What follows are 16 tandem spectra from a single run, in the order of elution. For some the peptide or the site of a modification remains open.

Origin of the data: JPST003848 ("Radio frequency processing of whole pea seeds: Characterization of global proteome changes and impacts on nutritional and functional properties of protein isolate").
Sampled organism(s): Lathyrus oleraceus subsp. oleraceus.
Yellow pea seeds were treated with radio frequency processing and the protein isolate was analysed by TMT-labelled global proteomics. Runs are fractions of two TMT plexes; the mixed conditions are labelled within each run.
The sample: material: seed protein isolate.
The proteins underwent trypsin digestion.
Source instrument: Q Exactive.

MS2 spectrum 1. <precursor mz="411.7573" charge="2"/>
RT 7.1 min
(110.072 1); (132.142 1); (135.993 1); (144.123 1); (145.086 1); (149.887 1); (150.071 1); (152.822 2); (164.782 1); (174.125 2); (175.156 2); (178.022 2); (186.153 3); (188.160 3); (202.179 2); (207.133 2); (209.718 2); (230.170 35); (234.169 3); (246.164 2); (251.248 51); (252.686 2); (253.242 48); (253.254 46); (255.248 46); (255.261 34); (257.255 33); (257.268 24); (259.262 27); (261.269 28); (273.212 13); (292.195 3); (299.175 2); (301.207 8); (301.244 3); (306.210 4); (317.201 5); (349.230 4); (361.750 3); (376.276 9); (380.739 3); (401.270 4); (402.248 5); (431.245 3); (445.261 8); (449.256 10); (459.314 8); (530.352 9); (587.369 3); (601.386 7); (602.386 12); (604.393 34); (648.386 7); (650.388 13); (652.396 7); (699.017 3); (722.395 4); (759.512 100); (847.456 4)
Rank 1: unassigned

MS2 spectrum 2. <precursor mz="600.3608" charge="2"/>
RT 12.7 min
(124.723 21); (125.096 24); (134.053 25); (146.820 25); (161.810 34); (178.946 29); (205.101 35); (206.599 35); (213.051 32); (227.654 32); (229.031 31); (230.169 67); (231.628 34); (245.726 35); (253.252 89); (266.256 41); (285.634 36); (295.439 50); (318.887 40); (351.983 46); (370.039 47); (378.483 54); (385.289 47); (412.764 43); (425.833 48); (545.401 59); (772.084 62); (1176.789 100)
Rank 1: none found

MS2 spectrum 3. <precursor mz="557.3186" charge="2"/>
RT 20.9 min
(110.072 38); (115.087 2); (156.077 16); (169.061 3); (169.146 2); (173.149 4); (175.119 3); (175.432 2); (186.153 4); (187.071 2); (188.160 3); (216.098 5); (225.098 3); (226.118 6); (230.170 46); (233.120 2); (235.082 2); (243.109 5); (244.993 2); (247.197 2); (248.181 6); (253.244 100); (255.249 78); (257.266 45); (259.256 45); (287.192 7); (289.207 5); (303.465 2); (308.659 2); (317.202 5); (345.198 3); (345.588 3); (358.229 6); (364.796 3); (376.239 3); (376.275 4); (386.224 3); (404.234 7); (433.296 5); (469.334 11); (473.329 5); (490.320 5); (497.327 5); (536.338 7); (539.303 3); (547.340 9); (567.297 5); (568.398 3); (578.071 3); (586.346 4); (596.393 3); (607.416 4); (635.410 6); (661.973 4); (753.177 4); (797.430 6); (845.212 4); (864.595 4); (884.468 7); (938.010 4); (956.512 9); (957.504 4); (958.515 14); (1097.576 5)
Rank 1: [+229.1629]-SSYGGGK[+229.1629] [good]
Ions assigned:
376.275  y1
433.296  y2
490.320  y3
547.340  y4
797.430  y6
317.202  b1
404.234  b2
567.297  b3
386.224  b2-H2O
289.207  a1
376.239  a2
539.303  a3
230.170  whole tag

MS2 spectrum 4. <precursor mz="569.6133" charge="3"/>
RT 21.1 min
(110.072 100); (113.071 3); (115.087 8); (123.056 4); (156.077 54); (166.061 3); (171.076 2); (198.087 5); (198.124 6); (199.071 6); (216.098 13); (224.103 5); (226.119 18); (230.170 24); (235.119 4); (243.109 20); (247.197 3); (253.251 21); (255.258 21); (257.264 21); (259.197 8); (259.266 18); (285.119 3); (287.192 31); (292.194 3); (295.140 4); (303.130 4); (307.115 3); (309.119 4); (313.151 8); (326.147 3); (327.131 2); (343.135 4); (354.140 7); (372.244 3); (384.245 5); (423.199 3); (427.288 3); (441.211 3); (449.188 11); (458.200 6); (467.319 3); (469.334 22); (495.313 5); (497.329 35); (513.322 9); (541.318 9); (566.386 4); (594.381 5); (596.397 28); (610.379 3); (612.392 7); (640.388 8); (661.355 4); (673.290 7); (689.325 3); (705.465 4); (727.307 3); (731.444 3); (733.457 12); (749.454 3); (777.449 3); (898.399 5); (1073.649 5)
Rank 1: unknown

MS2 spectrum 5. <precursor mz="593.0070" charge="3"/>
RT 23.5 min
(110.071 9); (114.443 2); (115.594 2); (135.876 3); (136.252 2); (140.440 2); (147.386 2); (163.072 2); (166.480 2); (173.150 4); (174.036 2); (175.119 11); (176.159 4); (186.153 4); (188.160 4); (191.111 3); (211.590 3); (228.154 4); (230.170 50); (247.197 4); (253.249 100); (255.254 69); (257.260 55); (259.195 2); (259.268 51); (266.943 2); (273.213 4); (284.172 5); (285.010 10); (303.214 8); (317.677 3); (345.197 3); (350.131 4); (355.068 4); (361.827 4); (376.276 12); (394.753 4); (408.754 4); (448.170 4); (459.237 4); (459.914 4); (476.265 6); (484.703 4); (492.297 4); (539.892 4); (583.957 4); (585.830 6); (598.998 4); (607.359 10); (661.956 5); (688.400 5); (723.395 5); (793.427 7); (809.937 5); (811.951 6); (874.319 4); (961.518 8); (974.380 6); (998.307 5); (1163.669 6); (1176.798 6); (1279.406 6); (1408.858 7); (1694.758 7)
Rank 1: [+229.1629]-DNK[+229.1629]PAADSGSK[+229.1629] [fair]
Ions assigned:
376.276  y1
607.359  y4
793.427  y6
961.518  y8
345.197  b1
459.237  b2
408.754  b3^2+
585.830  b7^2+
230.170  whole tag

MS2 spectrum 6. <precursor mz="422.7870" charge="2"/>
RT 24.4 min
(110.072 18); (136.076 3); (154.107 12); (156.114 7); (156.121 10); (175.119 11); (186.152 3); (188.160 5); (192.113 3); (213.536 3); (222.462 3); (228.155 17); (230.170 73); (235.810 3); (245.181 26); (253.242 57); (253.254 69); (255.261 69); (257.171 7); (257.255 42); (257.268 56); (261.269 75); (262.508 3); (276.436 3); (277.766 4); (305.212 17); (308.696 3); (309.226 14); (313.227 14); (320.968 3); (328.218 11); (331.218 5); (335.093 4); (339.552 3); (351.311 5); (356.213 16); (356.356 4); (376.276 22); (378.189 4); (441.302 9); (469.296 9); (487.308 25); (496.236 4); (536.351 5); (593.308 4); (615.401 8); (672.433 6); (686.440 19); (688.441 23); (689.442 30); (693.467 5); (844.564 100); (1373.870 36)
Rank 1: no reliable match

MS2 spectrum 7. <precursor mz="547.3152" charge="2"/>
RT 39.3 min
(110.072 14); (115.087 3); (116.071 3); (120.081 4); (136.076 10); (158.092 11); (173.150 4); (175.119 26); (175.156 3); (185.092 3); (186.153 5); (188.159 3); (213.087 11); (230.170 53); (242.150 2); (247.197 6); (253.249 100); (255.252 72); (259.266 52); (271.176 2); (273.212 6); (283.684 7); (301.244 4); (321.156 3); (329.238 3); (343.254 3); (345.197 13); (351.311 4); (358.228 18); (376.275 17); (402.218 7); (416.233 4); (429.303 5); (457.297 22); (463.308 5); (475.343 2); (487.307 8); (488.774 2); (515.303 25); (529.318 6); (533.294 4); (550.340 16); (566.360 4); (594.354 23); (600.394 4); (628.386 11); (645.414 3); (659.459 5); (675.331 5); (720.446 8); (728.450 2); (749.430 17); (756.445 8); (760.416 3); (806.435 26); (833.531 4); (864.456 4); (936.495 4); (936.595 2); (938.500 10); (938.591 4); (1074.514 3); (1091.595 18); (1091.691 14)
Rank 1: [+229.1629]-DGLIQYR [fair]
Ions assigned:
175.119  y1
749.430  y6
345.197  b1
402.218  b2
515.303  b3
628.386  b4
756.445  b5
158.092  y1-NH3
321.156  y2-NH3
487.307  a3
600.394  a4
728.450  a5
136.076  imm Y
230.170  whole tag
Probably mixed in: [+229.1629]-QVHPDIGISSK[+229.1629] (3+), giving y1 376.275, b2 457.297, y2 463.308, y3 550.340, b3 594.354, y5 720.446, b5 806.435, y6 833.531

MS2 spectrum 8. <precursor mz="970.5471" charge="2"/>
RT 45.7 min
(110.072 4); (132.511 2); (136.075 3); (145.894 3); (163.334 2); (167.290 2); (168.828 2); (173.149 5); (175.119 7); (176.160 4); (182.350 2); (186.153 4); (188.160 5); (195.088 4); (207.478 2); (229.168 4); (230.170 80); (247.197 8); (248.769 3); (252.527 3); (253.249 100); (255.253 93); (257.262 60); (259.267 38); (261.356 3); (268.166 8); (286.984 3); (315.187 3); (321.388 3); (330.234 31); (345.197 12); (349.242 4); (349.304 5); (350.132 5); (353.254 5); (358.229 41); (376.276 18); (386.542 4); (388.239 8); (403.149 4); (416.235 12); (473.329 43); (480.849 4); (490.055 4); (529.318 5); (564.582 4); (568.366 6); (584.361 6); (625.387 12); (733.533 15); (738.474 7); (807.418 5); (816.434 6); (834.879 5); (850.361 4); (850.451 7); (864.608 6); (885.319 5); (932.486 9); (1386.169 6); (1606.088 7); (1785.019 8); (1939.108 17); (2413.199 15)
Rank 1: [+229.1629]-QPLGIAAQSQDEPK[+229.1629] [fair]
Ions assigned:
376.276  y1
473.329  y2
932.486  y6
358.229  b1
568.366  b3
625.387  b4
738.474  b5
584.361  y3-H2O
330.234  a1
268.166  int. PLG
230.170  whole tag

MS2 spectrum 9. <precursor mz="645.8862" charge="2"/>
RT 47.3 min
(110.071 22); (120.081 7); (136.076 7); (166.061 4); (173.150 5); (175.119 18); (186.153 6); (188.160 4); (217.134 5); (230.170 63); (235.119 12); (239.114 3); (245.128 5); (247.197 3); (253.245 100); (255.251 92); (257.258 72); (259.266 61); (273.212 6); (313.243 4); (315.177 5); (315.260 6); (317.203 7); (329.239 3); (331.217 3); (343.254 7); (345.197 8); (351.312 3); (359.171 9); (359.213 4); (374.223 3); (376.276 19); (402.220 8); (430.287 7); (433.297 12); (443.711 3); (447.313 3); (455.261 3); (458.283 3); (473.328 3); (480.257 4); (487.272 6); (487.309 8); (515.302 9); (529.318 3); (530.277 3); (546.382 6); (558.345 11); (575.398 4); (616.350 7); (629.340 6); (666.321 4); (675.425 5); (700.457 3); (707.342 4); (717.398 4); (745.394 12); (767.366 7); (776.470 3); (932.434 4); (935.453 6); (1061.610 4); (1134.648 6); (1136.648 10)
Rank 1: [+229.1629]-DGLTELGK[+229.1629] [good]
Ions assigned:
376.276  y1
433.297  y2
546.382  y3
675.425  y4
776.470  y5
345.197  b1
402.220  b2
515.302  b3
616.350  b4
745.394  b5
317.203  a1
374.223  a2
487.309  a3
717.398  a5
230.170  whole tag

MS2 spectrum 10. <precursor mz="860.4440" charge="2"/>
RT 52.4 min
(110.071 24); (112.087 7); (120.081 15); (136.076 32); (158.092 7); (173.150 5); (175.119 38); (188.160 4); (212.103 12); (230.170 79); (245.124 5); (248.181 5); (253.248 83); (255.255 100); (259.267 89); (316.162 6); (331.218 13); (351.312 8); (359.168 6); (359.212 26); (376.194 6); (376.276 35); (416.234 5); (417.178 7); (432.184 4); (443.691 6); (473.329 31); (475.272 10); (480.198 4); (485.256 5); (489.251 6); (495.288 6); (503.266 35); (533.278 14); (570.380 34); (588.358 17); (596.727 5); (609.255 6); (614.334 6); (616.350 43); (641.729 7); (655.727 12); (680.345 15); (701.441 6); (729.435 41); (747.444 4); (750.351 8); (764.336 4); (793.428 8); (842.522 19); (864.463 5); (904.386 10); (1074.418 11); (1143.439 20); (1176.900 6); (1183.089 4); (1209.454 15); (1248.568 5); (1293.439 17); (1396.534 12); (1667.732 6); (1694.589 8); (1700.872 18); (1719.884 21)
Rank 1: unidentified

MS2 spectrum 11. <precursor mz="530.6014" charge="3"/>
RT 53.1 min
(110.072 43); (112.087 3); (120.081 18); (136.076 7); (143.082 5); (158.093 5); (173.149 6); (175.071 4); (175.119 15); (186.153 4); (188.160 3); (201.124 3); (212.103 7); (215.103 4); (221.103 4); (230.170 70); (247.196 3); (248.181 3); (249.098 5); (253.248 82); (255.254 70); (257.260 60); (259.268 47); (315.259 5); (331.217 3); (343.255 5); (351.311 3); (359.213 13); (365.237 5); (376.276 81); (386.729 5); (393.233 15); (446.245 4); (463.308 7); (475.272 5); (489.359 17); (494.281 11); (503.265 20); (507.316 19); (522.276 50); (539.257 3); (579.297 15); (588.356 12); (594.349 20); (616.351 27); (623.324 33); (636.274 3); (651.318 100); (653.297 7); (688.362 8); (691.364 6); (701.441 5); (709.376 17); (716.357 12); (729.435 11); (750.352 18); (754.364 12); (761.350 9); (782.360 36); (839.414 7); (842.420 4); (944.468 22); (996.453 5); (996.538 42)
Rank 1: [+229.1629]-YEEMVDSMK[+229.1629] [firm]
Ions assigned:
376.276  y1
507.316  y2
594.349  y3
709.376  y4
393.233  b1
522.276  b2
651.318  b3
782.360  b4
996.453  b6
691.364  y4-H2O
365.237  a1
494.281  a2
623.324  a3
754.364  a4
136.076  imm Y
230.170  whole tag

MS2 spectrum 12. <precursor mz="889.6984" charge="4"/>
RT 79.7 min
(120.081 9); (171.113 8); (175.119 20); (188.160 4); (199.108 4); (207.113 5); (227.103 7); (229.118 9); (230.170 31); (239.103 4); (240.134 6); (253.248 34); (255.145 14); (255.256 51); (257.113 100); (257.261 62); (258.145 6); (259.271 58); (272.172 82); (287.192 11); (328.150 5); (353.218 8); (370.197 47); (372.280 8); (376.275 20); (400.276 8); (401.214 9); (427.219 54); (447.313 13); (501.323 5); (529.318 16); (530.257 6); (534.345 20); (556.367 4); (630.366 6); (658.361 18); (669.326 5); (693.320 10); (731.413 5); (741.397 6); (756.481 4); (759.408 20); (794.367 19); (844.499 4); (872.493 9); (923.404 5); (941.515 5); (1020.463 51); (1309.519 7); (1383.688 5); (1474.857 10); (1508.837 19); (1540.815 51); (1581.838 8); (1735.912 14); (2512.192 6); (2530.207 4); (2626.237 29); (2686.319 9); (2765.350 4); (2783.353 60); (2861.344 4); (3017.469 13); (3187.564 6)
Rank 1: not identified

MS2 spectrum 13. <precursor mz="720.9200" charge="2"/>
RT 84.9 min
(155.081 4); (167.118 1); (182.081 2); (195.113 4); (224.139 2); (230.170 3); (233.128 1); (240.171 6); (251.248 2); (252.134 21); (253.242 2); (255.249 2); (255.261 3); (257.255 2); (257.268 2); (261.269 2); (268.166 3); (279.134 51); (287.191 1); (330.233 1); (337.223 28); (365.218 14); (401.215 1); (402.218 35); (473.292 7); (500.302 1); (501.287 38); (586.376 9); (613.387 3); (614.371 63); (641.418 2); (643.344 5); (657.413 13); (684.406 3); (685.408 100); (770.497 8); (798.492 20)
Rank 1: not identified

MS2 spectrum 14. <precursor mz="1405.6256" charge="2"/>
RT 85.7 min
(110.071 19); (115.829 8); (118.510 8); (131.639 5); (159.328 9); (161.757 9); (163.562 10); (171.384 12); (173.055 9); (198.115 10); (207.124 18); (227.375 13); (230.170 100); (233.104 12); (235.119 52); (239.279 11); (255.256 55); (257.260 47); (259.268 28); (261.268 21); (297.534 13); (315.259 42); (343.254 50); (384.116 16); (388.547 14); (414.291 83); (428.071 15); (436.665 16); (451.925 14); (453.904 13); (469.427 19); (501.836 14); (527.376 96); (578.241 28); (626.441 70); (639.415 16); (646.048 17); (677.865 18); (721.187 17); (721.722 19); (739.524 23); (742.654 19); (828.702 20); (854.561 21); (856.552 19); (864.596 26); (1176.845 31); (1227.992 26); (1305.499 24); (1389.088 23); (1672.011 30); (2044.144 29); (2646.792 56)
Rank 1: [+229.1629]-LANAHDFISSMREGYDTYC[+45.9877]GER [tentative]
Ions assigned:
343.254  b1
414.291  b2
315.259  a1
110.071  imm H
230.170  whole tag

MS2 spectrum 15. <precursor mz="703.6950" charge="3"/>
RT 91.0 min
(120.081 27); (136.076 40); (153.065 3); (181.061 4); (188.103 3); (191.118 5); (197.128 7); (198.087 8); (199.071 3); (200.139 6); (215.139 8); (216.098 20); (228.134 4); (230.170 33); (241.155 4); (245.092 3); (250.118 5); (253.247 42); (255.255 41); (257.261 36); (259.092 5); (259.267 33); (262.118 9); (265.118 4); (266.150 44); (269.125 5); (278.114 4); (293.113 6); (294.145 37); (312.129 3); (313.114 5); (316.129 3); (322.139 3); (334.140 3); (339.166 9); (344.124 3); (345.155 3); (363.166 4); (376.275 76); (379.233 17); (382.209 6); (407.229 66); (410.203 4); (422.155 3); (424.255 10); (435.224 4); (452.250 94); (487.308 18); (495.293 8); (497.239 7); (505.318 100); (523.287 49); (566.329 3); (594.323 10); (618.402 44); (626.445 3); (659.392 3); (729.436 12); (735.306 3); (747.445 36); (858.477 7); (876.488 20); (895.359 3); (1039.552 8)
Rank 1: [+229.1629]-EATDIPETM[+15.9949]EELEK[+229.1629] [good]
Ions assigned:
376.275  y1
505.318  y2
618.402  y3
747.445  y4
876.488  y5
487.308  y2-H2O
729.436  y4-H2O
858.477  y5-H2O
230.170  whole tag

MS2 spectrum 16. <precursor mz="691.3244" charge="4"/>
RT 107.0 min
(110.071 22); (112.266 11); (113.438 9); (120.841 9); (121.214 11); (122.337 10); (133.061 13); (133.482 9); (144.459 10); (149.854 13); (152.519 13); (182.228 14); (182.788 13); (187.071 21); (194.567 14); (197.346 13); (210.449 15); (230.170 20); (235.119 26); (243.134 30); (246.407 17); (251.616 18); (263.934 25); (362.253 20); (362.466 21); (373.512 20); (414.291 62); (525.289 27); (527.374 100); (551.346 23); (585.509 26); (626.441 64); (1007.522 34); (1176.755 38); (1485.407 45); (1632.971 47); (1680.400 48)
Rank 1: not identified